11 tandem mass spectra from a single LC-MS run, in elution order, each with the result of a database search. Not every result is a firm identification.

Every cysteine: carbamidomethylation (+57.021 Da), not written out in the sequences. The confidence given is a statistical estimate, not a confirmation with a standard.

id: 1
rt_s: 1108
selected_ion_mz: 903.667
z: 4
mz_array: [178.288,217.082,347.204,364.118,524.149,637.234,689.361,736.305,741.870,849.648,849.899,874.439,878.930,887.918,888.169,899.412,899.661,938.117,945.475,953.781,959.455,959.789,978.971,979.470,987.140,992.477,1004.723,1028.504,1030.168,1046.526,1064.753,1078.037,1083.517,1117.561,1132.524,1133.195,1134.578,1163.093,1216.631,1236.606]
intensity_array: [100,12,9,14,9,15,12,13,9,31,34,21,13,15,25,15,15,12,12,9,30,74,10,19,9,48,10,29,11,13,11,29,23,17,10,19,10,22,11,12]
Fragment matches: 347.204 = y_3 +ATR, 689.361 = y_6 +NEV, 874.439 = y_8 +GQ, 945.475 = y_9 +A, 1046.526 = y_10 +T, 1117.561 = y_11 +A, 1216.631 = y_12 +V, 741.870 = y_14++ +HE, 878.930 = y_16++ +HH, 978.971 = y_18++ +EA, 1028.504 = y_19++ +V, 1078.037 = y_20++ +V, 1134.578 = y_21++ +L, 1163.093 = y_22++ +G, 959.455 = y_26+++, 992.477 = y_27+++ +V, 1030.168 = y_28+++ +L, 1083.517 = y_29+++ +C, 1132.524 = y_30+++ +M[Oxidation], 849.648 = y_30++++, 217.082 = b_2 +SE, 364.118 = b_3 +M[Oxidation], 524.149 = b_4 +C, 637.234 = b_5 +L, 736.305 = b_6 +V, 899.412 = p-NH3++++, 849.899 = y_30++++ isotope, 899.661 = p-NH3++++ isotope, 959.789 = y_26+++ isotope, 979.470 = y_18++ isotope
Top hit: SEM[Oxidation]CLVMEQM[Dioxidation]GLVVEAHHHEVATAGQNEVATR (prob. 0.50) / SEM[Oxidation]CLVM[Dioxidation]EQMGLVVEAHHHEVATAGQNEVATR (prob. 0.35)
The doubt is over which residue is modified.
From protein: Glutamine synthetase (glnA, P0A9C7)
Organism: Escherichia coli

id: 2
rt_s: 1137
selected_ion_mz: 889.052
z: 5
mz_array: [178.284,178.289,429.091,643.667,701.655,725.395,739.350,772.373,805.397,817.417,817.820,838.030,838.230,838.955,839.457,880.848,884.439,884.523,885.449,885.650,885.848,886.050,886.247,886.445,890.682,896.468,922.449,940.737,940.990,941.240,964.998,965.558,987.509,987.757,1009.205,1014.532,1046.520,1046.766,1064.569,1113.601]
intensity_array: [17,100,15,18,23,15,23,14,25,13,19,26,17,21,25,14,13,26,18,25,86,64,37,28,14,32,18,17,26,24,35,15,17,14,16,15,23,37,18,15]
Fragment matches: 884.523 = y_7, 838.955 = y_14++, 896.468 = y_15++ +N[Deamidated], 964.998 = y_16++ +H, 643.667 = y_16+++, 1014.532 = y_17++ +V, 1113.601 = y_19++ +VV, 1009.205 = y_26+++, 817.417 = y_36^5, 701.655 = b_19+++, 739.350 = b_20+++ +I, 772.373 = b_21+++ +V, 805.397 = b_22+++ +V, 922.449 = b_25+++ +VHN[Deamidated], 885.449 = p-H2O^5, 885.650 = p-NH3^5, 839.457 = y_14++ isotope, 885.848 = p-NH3^5 isotope, 886.050 = p-NH3^5 2nd isotope, 886.247 = p-NH3^5 3rd isotope
Top hit: WATHGEPSEVNAHPHVSEHIVVVHN[Deamidated]GIIENHEPLREELK (prob. 0.55)

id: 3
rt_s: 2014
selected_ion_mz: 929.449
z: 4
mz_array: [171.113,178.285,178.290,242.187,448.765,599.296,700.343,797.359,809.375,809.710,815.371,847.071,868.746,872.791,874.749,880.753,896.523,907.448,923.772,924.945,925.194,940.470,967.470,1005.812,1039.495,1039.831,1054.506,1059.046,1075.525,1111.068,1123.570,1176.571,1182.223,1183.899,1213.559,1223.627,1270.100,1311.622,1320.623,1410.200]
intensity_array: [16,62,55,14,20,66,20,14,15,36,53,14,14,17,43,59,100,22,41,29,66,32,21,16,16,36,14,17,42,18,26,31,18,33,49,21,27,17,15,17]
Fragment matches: 599.296 = y_6, 700.343 = y_7 +T, 815.371 = y_8 +D, 1075.525 = y_10 +FL, 1176.571 = y_11 +T, 1182.223 = y_34+++, 171.113 = b_2 +VA, 1054.506 = b_21++, 1213.559 = b_24++ +NGM[Oxidation], 809.375 = b_24+++, 1270.100 = b_25++ +I, 847.071 = b_25+++, 1320.623 = b_26++ +T, 880.753 = b_26+++, 967.470 = b_28+++ +FL, 1005.812 = b_29+++ +D, 1039.495 = b_30+++ +T, 1183.899 = b_35+++, 797.359 = y_8-H2O, 1311.622 = b_26-H2O++, 924.945 = p-H2O++++, 925.194 = p-NH3++++, 809.710 = b_24+++ isotope, 1039.831 = b_30+++ isotope
Top hit: VASGEAGGITQHIGAYHVETENGM[Oxidation]ITFLDTPGHAAF (prob. 0.90)
PTMs: oxidation on M24
Calculated mass: 3713.7420 Da
Matched intensity: 58%
From protein: Translation initiation factor IF-2 (infB, P0A706)
Organism: Escherichia coli
Peptide ends: one end was not made by the enzyme

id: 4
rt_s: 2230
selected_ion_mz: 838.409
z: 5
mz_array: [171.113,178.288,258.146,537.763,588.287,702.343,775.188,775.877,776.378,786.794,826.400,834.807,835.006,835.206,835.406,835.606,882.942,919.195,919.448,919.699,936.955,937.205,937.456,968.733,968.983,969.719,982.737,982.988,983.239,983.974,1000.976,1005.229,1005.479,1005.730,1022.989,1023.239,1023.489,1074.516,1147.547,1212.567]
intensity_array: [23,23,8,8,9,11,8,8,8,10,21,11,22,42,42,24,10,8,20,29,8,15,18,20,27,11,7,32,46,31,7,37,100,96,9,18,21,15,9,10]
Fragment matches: 1074.516 = y_10, 537.763 = y_10++, 588.287 = y_11++ +T, 702.343 = y_13++ +LD, 775.877 = y_14++ +F, 826.400 = y_15++ +T, 882.942 = y_16++ +I, 171.113 = b_2 +VA, 258.146 = b_3 +S, 1212.567 = b_24++, 834.807 = p-H2O^5, 835.006 = p-NH3^5, 776.378 = y_14++ isotope, 835.206 = p-NH3^5 isotope, 835.406 = p-NH3^5 2nd isotope, 835.606 = p-NH3^5 3rd isotope
Top hit: VASGE[Methyl]AGGITQHIGAYHVETENGMITFLDTPGHAAFTSMR (prob. 0.10) / VASGEAGGITQHIGAYHVETE[Methyl]NGMITFLDTPGHAAFTSMR (prob. 0.10) / VASGEAGGITQHIGAYHVE[Methyl]TENGMITFLDTPGHAAFTSMR (prob. 0.10)
The doubt is over which residue is modified.

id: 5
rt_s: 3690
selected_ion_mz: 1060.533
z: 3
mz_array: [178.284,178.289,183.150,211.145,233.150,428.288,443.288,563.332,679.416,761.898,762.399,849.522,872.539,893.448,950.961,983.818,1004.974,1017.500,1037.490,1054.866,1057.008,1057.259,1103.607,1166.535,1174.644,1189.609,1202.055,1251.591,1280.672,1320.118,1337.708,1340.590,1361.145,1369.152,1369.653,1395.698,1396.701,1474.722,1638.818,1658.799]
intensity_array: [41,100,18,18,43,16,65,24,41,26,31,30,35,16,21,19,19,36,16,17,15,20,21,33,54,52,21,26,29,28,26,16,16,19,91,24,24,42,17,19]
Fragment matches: 233.150 = y_2 +TL, 443.288 = y_4 +PL, 679.416 = y_6 +HV, 849.522 = y_8 +AV, 1280.672 = y_12, 1395.698 = y_13 +D, 563.332 = b_5, 872.539 = b_8 +PLV, 1103.607 = b_10 +CA, 1174.644 = b_11 +A, 1337.708 = b_12 +Y, 761.898 = b_14++ +NA, 1369.152 = b_25++, 1251.591 = y_23-H2O++, 762.399 = b_14++ isotope, 1396.701 = y_13 isotope
Top hit: AIQLHPLVCAAYNADFDGDQMAVHVPLTL (prob. 0.90)
PTMs: only the fixed ones
Calculated mass: 3178.5580 Da
Matched intensity: 42%
From protein: DNA-directed RNA polymerase subunit beta' (rpoC, P0A8T8)
Organism: Escherichia coli
Peptide ends: one end was not made by the enzyme

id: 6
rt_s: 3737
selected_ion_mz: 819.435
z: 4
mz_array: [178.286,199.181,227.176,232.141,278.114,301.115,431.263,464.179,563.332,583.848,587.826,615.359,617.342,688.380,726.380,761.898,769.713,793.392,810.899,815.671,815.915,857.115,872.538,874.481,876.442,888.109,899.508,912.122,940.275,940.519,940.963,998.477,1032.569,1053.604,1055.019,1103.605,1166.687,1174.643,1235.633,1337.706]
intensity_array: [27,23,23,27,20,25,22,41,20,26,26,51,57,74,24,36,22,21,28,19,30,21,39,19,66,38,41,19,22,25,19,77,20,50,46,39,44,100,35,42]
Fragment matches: 431.263 = y_3 +LE[Methyl]R, 617.342 = y_4 +W, 688.380 = y_5 +A, 874.481 = y_7 +SV, 876.442 = y_15++, 940.963 = y_16++ +E, 998.477 = y_17++ +D, 1055.019 = y_18++ +L, 227.176 = b_2 +LL, 940.519 = b_8, 1053.604 = b_9 +L, 1166.687 = b_10 +L, 583.848 = b_10++, 1235.633 = b_22-H2O++, 199.181 = a_2
Top hit: LLLEKPDMLLLDEPTNHLDAESVAWLE[Methyl]R (prob. 0.35)

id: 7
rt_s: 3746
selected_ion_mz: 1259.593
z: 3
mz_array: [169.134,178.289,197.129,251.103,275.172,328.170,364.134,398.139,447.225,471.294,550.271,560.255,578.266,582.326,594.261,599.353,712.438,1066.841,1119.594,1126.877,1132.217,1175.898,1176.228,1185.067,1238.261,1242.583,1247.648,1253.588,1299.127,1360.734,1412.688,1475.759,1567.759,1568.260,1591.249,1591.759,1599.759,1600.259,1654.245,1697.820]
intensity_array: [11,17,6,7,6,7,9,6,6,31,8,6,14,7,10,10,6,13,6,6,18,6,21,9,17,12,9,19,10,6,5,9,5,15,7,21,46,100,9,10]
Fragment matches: 275.172 = y_3 +GAK, 471.294 = y_5 +PV, 599.353 = y_6 +Q, 712.438 = y_7 +I, 1119.594 = y_10 +EFM, 1247.648 = y_11 +Q, 1360.734 = y_12 +I, 1475.759 = y_13 +D, 1185.067 = y_22++, 1242.583 = y_23++ +N[Deamidated], 1299.127 = y_24++ +I, 1412.688 = y_26++ +NI, 1600.259 = y_29++ +PMM[Oxidation], 1176.228 = y_32+++ +MPV, 251.103 = b_2 +YS, 578.266 = b_5 +MPV, 582.326 = y_6-NH3, 1568.260 = y_29-CH4SO++, 1591.249 = y_29-H2O++, 364.134 = b_3-H2O, 560.255 = b_5-H2O, 550.271 = a_5, 1238.261 = p-CH4SO+++, 1253.588 = p-H2O+++, 169.134 = int PV-CO, 197.129 = int PV, 328.170 = int MPV, 1591.759 = y_29-H2O++ isotope
Top hit: YSMPVPMM[Oxidation]NIIN[Deamidated]GGEHADNNVDIQEFMIQPVGAK (prob. 0.55) / YSMPVPM[Oxidation]MNIIN[Deamidated]GGEHADNNVDIQEFMIQPVGAK (prob. 0.30)
The doubt is over which residue is modified.
From protein: Enolase (eno, P0A6Q1)
Organism: Escherichia coli

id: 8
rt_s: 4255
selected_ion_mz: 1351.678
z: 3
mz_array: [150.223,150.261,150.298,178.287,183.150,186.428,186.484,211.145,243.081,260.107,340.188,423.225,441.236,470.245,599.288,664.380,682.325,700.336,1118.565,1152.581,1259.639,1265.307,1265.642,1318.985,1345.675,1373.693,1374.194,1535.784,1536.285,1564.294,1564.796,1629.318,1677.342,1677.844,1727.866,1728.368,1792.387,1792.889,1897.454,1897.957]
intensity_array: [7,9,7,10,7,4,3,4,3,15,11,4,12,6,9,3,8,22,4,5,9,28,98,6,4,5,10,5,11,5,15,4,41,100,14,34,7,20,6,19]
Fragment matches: 664.380 = y_5, 1373.693 = y_24++, 1535.784 = y_27++ +PNI, 1564.294 = y_28++ +G, 1677.342 = y_30++ +PE, 1727.866 = y_31++ +T, 1792.387 = y_32++ +E, 1897.454 = y_34++ +PI, 1265.307 = y_34+++, 260.107 = b_2 +VC, 470.245 = b_4 +PI, 599.288 = b_5 +E, 700.336 = b_6 +T, 682.325 = b_6-H2O, 1345.675 = p-H2O+++, 340.188 = int PIE, 441.236 = int PIET, 1265.642 = y_34+++ isotope, 1374.194 = y_24++ isotope, 1536.285 = y_27++ isotope, 1564.796 = y_28++ isotope, 1677.844 = y_30++ isotope, 1728.368 = y_31++ isotope, 1792.889 = y_32++ isotope, 1897.957 = y_34++ isotope
Top hit: VCPIETPEGPNIGLIN[Ammonia-loss]SLSVYAQTNEYGFLETPYRK (prob. 0.15) / VCPIETPEGPNIGLINSLSVYAQTN[Ammonia-loss]EYGFLETPYRK (prob. 0.15) / VCPIETPEGPNIGLINSLSVYAQ[Ammonia-loss]TNEYGFLETPYRK (prob. 0.05)
The doubt is over which residue is modified.

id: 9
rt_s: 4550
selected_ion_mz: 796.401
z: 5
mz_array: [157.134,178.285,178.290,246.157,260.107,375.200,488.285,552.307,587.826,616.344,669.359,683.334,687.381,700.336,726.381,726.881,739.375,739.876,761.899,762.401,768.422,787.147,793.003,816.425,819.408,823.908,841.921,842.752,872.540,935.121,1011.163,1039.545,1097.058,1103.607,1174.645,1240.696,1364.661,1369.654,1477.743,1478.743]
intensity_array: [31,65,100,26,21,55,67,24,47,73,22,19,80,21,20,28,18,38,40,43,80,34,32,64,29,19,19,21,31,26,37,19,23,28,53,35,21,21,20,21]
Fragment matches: 246.157 = y_2 +AR, 375.200 = y_3 +E, 488.285 = y_4 +L, 616.344 = y_5 +Q, 687.381 = y_6 +A, 816.425 = y_7 +E, 1240.696 = y_11, 1039.545 = y_19++, 1097.058 = y_20++ +D, 842.752 = y_23+++ +ADF, 935.121 = y_25+++ +YN, 872.540 = b_8, 1103.607 = b_10 +CA, 552.307 = b_10++, 1174.645 = b_11 +A, 587.826 = b_11++, 669.359 = b_12++ +Y, 726.381 = b_13++ +N, 761.899 = b_14++ +A, 819.408 = b_15++ +D, 157.134 = a_2, 260.107 = int VC, 726.881 = b_13++ isotope, 762.401 = b_14++ isotope
Top hit: AIQLHPLVCAAYNADFDGDQMAVHVPLTLEAQLEAR at M+1 (prob. 0.85)
PTMs: only the fixed ones
Calculated mass: 3975.9611 Da
Matched intensity: 62%
From protein: DNA-directed RNA polymerase subunit beta' (rpoC, P0A8T8)
Organism: Escherichia coli

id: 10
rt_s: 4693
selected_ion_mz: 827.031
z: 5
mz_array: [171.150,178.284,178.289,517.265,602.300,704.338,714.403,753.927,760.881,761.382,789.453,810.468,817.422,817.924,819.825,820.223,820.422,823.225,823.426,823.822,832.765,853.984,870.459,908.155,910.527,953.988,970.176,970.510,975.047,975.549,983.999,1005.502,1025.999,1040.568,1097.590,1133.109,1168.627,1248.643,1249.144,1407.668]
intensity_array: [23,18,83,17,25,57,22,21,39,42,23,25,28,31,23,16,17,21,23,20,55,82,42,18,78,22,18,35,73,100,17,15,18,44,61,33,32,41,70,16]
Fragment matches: 517.265 = y_9++, 753.927 = b_14++, 810.468 = b_15++ +L, 853.984 = b_16++ +S
Top hit: GFGHTLGNALRRILLSSMPGCAVTEVEIDGVLHEYSTK at M+3 (prob. 0.55)

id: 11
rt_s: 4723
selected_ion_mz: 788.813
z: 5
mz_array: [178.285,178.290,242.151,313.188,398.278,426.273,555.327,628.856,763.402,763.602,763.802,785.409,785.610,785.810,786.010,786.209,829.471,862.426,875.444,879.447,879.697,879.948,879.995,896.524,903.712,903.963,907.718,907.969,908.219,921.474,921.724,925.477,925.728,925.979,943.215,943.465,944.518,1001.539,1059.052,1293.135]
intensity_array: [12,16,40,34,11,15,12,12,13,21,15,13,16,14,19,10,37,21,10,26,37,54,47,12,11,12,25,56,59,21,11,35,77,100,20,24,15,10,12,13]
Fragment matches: 555.327 = y_5, 896.524 = y_8 +DLI, 829.471 = y_15++, 879.995 = y_16++ +T, 944.518 = y_17++ +E, 1001.539 = y_18++ +N, 1059.052 = y_19++ +D, 1293.135 = y_22++ +SW[Dioxidation]Y, 862.426 = y_22+++, 242.151 = b_3 +AGI, 313.188 = b_4 +A, 426.273 = b_5 +L, 628.856 = b_12++, 903.963 = b_16-NH3++, 398.278 = a_5, 785.409 = p-NH3^5, 785.610 = p-NH3^5 isotope, 785.810 = p-NH3^5 2nd isotope, 786.010 = p-NH3^5 3rd isotope
Top hit: AGIALNDNFVKLVSW[Dioxidation]YDNETGYSNKVLDLIAHISK (prob. 0.40)

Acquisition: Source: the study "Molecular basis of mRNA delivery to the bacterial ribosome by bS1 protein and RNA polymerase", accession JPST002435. Species: Escherichia coli. Proteins were digested with trypsin. Spectra from Orbitrap Fusion Lumos, fragmentation method HCD.